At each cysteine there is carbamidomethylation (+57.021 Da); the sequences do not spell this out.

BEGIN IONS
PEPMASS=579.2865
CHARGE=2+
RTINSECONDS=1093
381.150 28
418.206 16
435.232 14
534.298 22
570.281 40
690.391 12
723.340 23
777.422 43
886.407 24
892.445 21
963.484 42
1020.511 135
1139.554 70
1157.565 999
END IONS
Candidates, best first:
#1 HGADSGVVYPR 99%
Formula: C50H76N16O16
Mass error: -3.5 ppm
Share of listed intensity explained: 95%
Bond coverage: 8 of 10
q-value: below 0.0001
Protein's organism: Caulobacter vibrioides
Measured neutral mass: 1156.558 Da
Peak labels:
ion	m/z
p	1157.565
y10	1020.511
y7	777.422
y9	963.484
p-H2O^2+	570.281
b4	381.150
b9	886.407
b8	723.340
y4	534.298
y8	892.445
y3-NH3	418.206
y3	435.232
y6	690.391

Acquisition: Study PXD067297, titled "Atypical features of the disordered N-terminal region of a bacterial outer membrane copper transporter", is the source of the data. This sample is of Caulobacter vibrioides NA1000 origin. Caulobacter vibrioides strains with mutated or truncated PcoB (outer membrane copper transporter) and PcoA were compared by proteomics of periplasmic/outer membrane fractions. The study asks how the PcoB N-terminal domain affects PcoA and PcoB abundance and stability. Experimental condition: strain: NA1000; medium: PYE. Protein digestion was performed with trypsin. The measurements were made on timsTOF Pro.